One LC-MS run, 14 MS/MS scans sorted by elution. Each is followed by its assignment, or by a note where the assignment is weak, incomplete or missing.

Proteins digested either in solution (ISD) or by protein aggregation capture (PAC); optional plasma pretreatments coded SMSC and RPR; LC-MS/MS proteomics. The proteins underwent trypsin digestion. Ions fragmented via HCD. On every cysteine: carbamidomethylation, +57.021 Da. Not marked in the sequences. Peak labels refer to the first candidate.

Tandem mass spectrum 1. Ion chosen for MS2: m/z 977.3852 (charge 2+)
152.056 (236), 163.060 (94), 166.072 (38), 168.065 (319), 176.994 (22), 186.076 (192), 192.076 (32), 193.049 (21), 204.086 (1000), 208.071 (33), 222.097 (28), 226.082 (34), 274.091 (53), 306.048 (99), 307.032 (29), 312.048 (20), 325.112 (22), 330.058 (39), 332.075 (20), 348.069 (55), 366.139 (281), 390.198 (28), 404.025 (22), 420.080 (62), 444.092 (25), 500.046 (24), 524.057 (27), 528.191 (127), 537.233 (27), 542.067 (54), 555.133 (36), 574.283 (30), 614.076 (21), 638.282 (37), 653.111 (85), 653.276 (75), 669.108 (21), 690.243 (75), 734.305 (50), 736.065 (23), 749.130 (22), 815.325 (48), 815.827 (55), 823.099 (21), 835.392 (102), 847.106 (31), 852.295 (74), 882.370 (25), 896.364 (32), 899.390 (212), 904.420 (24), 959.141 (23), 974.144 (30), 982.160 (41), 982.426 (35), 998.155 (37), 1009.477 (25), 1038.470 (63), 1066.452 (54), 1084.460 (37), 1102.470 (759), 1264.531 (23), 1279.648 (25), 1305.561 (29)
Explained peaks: 390.198 (y3 +NEK); 537.233 (y4 +M[+15.9949]); 638.282 (y5 +T); 574.283 (y5-64); 168.065 (HexNAc-2H2O oxonium); 186.076 (HexNAc-H2O oxonium); 204.086 (HexNAc oxonium); 366.139 (HexHexNAc oxonium); 528.191 (Hex2HexNAc oxonium); 653.276 (Y2^2); 734.305 (Y3^2); 815.325 (Y4^2); 896.364 (Y5^2); 899.390 (Y0); 1102.470 (Y1); 1305.561 (Y2); 815.827 (Y4^2 isotope)
What it could be:
  NFTM[+15.9949]NEK, glycosylated (about 1054 Da of glycan, composition uncertain) (high)

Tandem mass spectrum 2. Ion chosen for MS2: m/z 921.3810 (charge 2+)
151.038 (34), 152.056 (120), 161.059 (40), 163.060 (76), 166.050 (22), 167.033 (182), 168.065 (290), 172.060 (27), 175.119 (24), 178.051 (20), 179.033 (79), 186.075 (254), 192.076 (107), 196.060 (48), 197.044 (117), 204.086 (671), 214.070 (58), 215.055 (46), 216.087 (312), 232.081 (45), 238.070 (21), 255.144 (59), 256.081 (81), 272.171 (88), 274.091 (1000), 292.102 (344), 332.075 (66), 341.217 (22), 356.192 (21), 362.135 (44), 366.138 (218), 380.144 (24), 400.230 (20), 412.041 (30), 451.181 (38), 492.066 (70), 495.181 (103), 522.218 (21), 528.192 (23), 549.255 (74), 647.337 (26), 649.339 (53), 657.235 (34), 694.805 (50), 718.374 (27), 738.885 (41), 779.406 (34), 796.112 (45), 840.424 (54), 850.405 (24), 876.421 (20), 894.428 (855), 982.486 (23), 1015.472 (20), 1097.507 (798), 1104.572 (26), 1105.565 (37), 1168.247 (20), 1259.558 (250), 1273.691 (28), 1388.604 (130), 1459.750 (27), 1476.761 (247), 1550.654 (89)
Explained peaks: 175.119 (y1 +R); 272.171 (y2 +P); 779.406 (y7); 380.144 (b3 +DTY); 451.181 (b4 +A); 522.218 (b5 +A); 255.144 (y2-17); 356.192 (y3-17); 362.135 (b3-18); 168.065 (HexNAc-2H2O oxonium); 186.075 (HexNAc-H2O oxonium); 204.086 (HexNAc oxonium); 274.091 (NeuAc-H2O oxonium); 292.102 (NeuAc oxonium); 366.138 (HexHexNAc oxonium); 549.255 (Y1^2); 657.235 (HexHexNAcNeuAc oxonium); 894.428 (Y0); 1097.507 (Y1)
What it could be:
  DTYAATPR with O-linked sugar of composition HexNAc1Hex1NeuAc2 (+947.323 Da) (unlocalised) (high)

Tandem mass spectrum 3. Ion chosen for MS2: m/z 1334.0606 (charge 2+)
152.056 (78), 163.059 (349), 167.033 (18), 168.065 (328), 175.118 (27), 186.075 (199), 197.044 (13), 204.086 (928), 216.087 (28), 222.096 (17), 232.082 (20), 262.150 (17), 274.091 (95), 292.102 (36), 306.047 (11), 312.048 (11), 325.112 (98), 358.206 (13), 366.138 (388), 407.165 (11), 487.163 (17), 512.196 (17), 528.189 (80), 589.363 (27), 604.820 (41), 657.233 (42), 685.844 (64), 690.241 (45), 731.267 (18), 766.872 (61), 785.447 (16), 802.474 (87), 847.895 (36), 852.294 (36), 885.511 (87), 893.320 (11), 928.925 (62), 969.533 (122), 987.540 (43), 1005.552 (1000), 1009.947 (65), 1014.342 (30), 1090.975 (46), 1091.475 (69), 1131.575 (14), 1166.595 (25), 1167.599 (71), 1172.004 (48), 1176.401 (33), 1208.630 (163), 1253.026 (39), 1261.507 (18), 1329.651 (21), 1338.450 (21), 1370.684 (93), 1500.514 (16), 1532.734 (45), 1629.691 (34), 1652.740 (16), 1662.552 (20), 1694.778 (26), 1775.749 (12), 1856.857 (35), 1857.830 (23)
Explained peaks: 175.118 (y1 +R); 262.150 (y2 +S); 589.363 (y5 +TLL); 358.206 (y3-17); 168.065 (HexNAc-2H2O oxonium); 186.075 (HexNAc-H2O oxonium); 204.086 (HexNAc oxonium); 366.138 (HexHexNAc oxonium); 528.189 (Hex2HexNAc oxonium); 604.820 (Y2^2); 685.844 (Y3^2); 766.872 (Y4^2); 802.474 (Y0); 847.895 (Y5^2); 1005.552 (Y1); 1208.630 (Y2); 1370.684 (Y3); 1532.734 (Y4); 1694.778 (Y5)
What it could be:
  NVTLLSR plus an N-glycan near 1865 Da; its composition is open (high)

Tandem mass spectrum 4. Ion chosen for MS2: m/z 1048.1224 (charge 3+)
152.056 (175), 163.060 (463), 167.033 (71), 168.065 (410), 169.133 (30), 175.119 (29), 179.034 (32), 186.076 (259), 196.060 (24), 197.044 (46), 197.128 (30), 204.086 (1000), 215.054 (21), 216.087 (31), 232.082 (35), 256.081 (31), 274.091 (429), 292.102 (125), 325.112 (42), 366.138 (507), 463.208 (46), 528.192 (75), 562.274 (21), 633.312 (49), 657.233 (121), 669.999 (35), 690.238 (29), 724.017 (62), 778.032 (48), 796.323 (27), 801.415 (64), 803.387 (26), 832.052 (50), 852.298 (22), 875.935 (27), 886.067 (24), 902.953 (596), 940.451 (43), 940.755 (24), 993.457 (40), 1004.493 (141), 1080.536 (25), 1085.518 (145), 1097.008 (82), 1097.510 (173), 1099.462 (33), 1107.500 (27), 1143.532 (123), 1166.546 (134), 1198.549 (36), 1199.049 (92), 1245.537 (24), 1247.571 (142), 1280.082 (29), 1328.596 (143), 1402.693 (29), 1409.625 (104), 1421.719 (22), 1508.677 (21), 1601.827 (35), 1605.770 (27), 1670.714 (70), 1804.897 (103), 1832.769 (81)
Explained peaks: 175.119 (y1 +R); 463.208 (y3 +CQ); 562.274 (y4 +V); 633.312 (y5 +A); 993.457 (y8 +CSI); 1107.500 (y9 +N); 1402.693 (y12 +PVV); 168.065 (HexNAc-2H2O oxonium); 186.076 (HexNAc-H2O oxonium); 204.086 (HexNAc oxonium); 366.138 (HexHexNAc oxonium); 528.192 (Hex2HexNAc oxonium); 669.999 (Y2^3); 724.017 (Y3^3); 778.032 (Y4^3); 801.415 (Y0^2); 832.052 (Y5^3); 902.953 (Y1^2); 1004.493 (Y2^2); 1085.518 (Y3^2); 1166.546 (Y4^2); 1247.571 (Y5^2); 1601.827 (Y0); 1804.897 (Y1); 169.133 (internal-PV-28); 197.128 (internal-PV)
What it could be:
  KAPVVNCSIAVCQR with an N-glycan of about 1541 Da, composition not settled (high)

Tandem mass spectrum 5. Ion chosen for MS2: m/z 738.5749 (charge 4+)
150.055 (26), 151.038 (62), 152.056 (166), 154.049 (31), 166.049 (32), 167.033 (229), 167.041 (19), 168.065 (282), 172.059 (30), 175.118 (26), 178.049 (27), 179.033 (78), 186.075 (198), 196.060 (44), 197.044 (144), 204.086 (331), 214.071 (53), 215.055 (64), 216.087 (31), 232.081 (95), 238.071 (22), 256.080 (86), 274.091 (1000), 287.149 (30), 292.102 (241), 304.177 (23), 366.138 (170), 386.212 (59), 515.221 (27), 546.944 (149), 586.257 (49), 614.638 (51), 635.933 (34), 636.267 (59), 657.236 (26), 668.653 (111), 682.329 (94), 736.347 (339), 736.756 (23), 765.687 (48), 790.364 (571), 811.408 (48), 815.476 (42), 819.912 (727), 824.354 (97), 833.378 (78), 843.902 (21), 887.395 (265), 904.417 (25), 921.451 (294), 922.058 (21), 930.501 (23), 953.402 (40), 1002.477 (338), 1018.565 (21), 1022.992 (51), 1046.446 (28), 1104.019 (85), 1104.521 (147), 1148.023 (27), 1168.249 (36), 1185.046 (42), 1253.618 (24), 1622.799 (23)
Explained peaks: 175.118 (y1 +R); 386.212 (y3 +PN); 815.476 (y7); 930.501 (y8 +D); 304.177 (b2 +FR); 824.354 (b6); 1253.618 (b10); 287.149 (b2-17); 168.065 (HexNAc-2H2O oxonium); 186.075 (HexNAc-H2O oxonium); 204.086 (HexNAc oxonium); 274.091 (NeuAc-H2O oxonium); 292.102 (NeuAc oxonium); 366.138 (HexHexNAc oxonium); 546.944 (Y0^3); 614.638 (Y1^3); 657.236 (HexHexNAcNeuAc oxonium); 819.912 (Y0^2); 921.451 (Y1^2)
What it could be:
  FREFEDSTLKPNR + O-linked sugar of composition HexNAc2Hex2NeuAc2 (+1312.455 Da) (site open) (high)

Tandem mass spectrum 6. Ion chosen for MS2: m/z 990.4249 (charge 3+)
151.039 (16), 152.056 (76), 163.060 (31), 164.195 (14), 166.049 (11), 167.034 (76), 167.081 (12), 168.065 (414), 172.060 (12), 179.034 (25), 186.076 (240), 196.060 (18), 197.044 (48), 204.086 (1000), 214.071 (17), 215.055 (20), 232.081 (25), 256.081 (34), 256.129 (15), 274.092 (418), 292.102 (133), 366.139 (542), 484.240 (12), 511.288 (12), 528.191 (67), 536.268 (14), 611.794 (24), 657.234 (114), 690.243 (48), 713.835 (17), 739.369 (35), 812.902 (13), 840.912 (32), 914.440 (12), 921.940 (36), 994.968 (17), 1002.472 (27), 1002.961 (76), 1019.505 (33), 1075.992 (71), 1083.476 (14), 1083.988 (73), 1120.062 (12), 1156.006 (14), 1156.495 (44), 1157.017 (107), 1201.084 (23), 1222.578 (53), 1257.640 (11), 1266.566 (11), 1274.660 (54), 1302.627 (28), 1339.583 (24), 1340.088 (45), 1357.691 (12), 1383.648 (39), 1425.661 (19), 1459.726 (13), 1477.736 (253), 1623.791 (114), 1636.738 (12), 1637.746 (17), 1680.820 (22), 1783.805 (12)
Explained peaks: 536.268 (y5); 1019.505 (y10); 511.288 (b6); 1002.472 (y10-17); 168.065 (HexNAc-2H2O oxonium); 186.076 (HexNAc-H2O oxonium); 204.086 (HexNAc oxonium); 274.092 (NeuAc-H2O oxonium); 292.102 (NeuAc oxonium); 366.139 (HexHexNAc oxonium); 528.191 (Hex2HexNAc oxonium); 657.234 (HexHexNAcNeuAc oxonium); 739.369 (Y1^2); 840.912 (Y2^2); 921.940 (Y3^2); 1002.961 (Y4^2); 1083.988 (Y5^2); 1274.660 (Y0); 1477.736 (Y1); 1623.791 (Y1+Fuc); 1680.820 (Y2); 256.129 (internal-PSA); 484.240 (internal-PSALD)
What it could be:
  AAIPSALDTN[+1694.6027]SSK (high)
Elemental formula: C118H197N19O68
Calculated monoisotopic mass: 2968.2541 Da
Matched intensity: 77%
Order not fixed by the main ion series: A1-I3, P4-A6, L7-D8, T9-K13

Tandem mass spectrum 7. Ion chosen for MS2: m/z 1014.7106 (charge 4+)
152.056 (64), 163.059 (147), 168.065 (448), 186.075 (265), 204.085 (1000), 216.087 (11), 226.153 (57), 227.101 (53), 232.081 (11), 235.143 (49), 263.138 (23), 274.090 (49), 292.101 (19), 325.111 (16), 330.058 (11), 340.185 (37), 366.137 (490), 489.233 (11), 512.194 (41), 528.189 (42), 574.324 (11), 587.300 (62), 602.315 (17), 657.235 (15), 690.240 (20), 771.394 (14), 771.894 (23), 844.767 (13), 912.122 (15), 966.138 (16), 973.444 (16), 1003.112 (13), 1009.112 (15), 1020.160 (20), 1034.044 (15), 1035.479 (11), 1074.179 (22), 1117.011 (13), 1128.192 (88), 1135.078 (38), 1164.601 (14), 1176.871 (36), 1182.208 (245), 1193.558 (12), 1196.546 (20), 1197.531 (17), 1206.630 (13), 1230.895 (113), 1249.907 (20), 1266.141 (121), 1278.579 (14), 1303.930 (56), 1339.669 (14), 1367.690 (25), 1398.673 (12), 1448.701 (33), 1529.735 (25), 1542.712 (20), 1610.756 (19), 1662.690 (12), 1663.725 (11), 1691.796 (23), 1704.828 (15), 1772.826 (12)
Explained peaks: 587.300 (y5); 263.138 (b2 +VY); 489.233 (b4 +PE); 602.315 (b5 +L); 1034.044 (b19^2); 235.143 (a2); 574.324 (a5); 168.065 (HexNAc-2H2O oxonium); 186.075 (HexNAc-H2O oxonium); 204.085 (HexNAc oxonium); 366.137 (HexHexNAc oxonium); 512.194 (HexHexNAcFuc oxonium); 528.189 (Hex2HexNAc oxonium); 912.122 (Y2^3); 966.138 (Y3^3); 1020.160 (Y4^3); 1074.179 (Y5^3); 1164.601 (Y0^2); 1266.141 (Y1^2); 1367.690 (Y2^2); 1448.701 (Y3^2); 1529.735 (Y4^2); 1610.756 (Y5^2); 226.153 (internal-PK); 227.101 (internal-PE); 340.185 (internal-PEL)
What it could be:
  VYPELPKPSISSNNSKPVEDK with an N-glycan of about 1728 Da, composition not settled (high)

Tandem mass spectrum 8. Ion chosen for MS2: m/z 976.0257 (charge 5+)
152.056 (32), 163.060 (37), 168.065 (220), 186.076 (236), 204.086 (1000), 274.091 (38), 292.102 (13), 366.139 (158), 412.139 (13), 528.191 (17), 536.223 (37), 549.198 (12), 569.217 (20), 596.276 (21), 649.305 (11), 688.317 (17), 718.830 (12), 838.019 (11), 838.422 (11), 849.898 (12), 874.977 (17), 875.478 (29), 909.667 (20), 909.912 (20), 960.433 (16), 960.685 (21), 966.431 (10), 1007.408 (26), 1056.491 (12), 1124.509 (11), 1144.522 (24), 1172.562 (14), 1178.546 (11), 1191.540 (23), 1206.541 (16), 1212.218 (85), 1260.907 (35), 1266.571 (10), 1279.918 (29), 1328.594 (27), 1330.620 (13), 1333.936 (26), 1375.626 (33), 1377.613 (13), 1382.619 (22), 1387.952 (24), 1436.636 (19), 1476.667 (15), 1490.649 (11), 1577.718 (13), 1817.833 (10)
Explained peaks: 536.223 (y4); 649.305 (y5 +I); 412.139 (b3 +NCH); 549.198 (b4 +H); 1007.408 (b9); 1330.620 (b12 +PLI); 168.065 (HexNAc-2H2O oxonium); 186.076 (HexNAc-H2O oxonium); 204.086 (HexNAc oxonium); 366.139 (HexHexNAc oxonium); 528.191 (Hex2HexNAc oxonium); 1144.522 (Y1^3); 1212.218 (Y2^3); 1260.907 (Y2+Fuc^3); 1817.833 (Y2^2)
What it could be:
  NCHHSGSQVPLIHCNLTTPSPQNISNCR carrying about 1648 Da of N-glycan of unsettled composition (high)

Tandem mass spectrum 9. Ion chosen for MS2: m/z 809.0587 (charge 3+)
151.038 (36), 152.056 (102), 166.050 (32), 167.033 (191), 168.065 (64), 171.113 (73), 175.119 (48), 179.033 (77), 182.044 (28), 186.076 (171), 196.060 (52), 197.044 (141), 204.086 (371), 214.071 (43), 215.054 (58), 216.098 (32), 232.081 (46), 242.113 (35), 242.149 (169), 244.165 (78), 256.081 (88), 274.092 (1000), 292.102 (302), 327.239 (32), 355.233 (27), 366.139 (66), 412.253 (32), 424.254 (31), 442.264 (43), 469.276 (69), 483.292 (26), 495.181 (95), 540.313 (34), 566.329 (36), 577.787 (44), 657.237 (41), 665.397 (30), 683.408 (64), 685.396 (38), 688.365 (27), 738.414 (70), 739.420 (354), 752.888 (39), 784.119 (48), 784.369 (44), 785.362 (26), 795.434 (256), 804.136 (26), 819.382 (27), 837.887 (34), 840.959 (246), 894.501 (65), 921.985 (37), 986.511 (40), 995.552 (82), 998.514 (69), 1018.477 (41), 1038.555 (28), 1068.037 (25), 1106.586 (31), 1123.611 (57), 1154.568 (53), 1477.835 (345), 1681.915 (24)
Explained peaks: 244.165 (y2 +PK); 412.253 (y4 +PA); 469.276 (y5 +G); 540.313 (y6 +A); 738.414 (y8 +PT); 795.434 (y9 +G); 894.501 (y10 +V); 995.552 (y11 +T); 1123.611 (y12 +Q); 171.113 (b2 +VA); 242.149 (b3 +A); 355.233 (b4 +L); 483.292 (b5 +Q); 683.408 (b7 +TV); 1106.586 (y12-17); 566.329 (b6-18); 665.397 (b7-18); 327.239 (a4); 168.065 (HexNAc-2H2O oxonium); 186.076 (HexNAc-H2O oxonium); 204.086 (HexNAc oxonium); 274.092 (NeuAc-H2O oxonium); 292.102 (NeuAc oxonium); 366.139 (HexHexNAc oxonium); 657.237 (HexHexNAcNeuAc oxonium); 739.420 (Y0^2); 840.959 (Y1^2); 1477.835 (Y0); 442.264 (internal-LQTV)
What it could be:
  VAALQTVGPTAGPAPK with O-linked sugar of composition HexNAc1Hex1NeuAc2 (+947.323 Da); the site is not settled (high)

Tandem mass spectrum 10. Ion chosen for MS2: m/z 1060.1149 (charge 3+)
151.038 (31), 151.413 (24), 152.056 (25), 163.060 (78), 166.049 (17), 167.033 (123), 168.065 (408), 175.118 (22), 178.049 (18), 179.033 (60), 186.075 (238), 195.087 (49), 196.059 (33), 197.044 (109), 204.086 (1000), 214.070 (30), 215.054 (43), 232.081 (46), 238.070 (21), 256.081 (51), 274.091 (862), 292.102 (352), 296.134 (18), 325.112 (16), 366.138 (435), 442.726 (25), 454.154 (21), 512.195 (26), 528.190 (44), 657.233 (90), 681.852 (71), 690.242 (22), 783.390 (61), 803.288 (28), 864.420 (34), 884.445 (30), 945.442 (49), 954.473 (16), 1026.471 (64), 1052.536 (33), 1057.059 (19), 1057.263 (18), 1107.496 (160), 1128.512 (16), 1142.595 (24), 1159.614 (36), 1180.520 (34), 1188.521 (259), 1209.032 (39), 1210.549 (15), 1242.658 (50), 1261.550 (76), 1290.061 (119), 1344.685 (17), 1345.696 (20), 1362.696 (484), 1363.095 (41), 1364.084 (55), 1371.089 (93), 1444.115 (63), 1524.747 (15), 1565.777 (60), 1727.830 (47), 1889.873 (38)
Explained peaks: 175.118 (y1 +R); 195.087 (b2 +GH); 296.134 (b3 +T); 884.445 (b8); 168.065 (HexNAc-2H2O oxonium); 186.075 (HexNAc-H2O oxonium); 204.086 (HexNAc oxonium); 274.091 (NeuAc-H2O oxonium); 292.102 (NeuAc oxonium); 366.138 (HexHexNAc oxonium); 512.195 (HexHexNAcFuc oxonium); 528.190 (Hex2HexNAc oxonium); 657.233 (HexHexNAcNeuAc oxonium); 681.852 (Y1^2); 783.390 (Y2^2); 864.420 (Y3^2); 945.442 (Y4^2); 1026.471 (Y5^2); 1159.614 (Y0); 1362.696 (Y1); 1565.777 (Y2); 1727.830 (Y3); 1889.873 (Y4)
What it could be:
  GHTLTLN[+2018.7084]FTR (high)
Elemental formula: C128H208N20O72
Calculated monoisotopic mass: 3177.3229 Da
Matched intensity: 69%
Order not fixed by the main ion series: G1-H2, L4-F8

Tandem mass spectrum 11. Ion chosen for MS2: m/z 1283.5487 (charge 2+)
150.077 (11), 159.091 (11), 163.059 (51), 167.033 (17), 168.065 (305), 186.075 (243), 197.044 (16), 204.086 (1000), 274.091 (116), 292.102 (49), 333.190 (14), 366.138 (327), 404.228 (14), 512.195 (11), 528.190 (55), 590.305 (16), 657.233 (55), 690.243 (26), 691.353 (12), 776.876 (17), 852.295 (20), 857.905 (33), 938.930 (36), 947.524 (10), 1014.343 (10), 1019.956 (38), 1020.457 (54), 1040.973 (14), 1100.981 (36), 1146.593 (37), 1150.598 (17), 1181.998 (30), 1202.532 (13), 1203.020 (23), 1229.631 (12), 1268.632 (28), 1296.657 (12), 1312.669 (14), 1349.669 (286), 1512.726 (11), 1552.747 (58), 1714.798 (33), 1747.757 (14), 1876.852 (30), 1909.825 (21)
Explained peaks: 333.190 (y2 +WK); 404.228 (y3 +A); 590.305 (y4 +W); 691.353 (y5 +T); 168.065 (HexNAc-2H2O oxonium); 186.075 (HexNAc-H2O oxonium); 204.086 (HexNAc oxonium); 366.138 (HexHexNAc oxonium); 528.190 (Hex2HexNAc oxonium); 776.876 (Y2^2); 857.905 (Y3^2); 938.930 (Y4^2); 1019.956 (Y5^2); 1146.593 (Y0); 1349.669 (Y1); 1552.747 (Y2); 1714.798 (Y3); 1876.852 (Y4); 159.091 (imm. W); 1020.457 (Y5^2 isotope)
What it could be:
  VINETWAWK plus an N-glycan near 1419 Da; its composition is open (high)

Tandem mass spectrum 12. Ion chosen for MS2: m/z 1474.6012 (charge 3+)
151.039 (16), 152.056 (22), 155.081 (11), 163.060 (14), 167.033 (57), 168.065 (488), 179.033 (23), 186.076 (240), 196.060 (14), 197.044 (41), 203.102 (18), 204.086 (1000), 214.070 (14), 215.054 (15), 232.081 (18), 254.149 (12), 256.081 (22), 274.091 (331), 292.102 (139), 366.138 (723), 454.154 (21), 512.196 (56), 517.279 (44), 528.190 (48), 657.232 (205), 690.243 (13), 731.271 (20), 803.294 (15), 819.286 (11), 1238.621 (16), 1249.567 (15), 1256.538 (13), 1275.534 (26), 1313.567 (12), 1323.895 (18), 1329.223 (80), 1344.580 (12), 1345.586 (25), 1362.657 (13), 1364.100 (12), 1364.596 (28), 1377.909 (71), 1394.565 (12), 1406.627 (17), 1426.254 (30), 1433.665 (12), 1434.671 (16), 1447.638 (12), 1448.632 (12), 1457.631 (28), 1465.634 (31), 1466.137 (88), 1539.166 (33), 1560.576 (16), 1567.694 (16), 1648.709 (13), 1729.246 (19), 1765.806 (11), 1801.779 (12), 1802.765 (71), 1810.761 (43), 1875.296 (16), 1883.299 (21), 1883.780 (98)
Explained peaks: nothing assigned
What it could be: unassigned

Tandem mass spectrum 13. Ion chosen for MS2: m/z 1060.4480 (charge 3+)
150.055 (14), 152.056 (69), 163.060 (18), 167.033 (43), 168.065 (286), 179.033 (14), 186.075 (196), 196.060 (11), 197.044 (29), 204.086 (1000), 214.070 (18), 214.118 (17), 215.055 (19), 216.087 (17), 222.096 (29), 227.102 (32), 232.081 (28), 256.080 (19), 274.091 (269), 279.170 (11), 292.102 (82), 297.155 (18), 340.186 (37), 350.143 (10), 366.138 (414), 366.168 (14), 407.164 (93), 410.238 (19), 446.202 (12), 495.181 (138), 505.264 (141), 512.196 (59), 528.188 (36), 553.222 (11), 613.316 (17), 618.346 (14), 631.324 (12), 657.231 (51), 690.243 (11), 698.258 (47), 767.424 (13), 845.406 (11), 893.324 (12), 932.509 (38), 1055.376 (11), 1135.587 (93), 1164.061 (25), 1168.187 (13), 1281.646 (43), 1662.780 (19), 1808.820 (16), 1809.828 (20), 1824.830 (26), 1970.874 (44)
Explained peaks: 279.170 (y2 +IF); 505.264 (y4 +PE); 618.346 (y5 +L); 214.118 (b2 +NV); 767.424 (b7); 297.155 (b3-18); 410.238 (b4-18); 168.065 (HexNAc-2H2O oxonium); 186.075 (HexNAc-H2O oxonium); 204.086 (HexNAc oxonium); 274.091 (NeuAc-H2O oxonium); 292.102 (NeuAc oxonium); 366.138 (HexHexNAc oxonium); 512.196 (HexHexNAcFuc oxonium); 528.188 (Hex2HexNAc oxonium); 657.231 (HexHexNAcNeuAc oxonium); 932.509 (Y0); 1135.587 (Y1); 1281.646 (Y1+Fuc); 1662.780 (Y4); 1824.830 (Y5); 227.102 (internal-PE); 340.186 (internal-LPE)
What it could be:
  NVTLPEIF with an N-glycan of about 2247 Da, composition not settled (high)

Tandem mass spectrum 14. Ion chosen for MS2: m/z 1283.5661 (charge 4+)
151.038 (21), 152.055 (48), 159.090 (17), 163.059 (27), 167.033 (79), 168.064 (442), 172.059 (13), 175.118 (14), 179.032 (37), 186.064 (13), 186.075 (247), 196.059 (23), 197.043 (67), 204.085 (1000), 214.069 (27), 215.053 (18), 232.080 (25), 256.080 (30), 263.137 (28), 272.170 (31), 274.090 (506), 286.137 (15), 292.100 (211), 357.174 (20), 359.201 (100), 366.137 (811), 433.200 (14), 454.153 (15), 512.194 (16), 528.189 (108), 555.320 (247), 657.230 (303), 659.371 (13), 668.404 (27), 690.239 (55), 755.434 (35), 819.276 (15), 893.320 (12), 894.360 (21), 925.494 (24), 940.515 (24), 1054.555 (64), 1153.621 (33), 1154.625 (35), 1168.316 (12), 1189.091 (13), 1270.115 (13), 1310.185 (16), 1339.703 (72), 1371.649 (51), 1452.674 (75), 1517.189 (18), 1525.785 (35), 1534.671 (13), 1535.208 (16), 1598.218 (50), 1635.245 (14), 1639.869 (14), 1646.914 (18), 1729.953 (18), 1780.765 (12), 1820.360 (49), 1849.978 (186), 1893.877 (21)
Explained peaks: nothing assigned
What it could be: unknown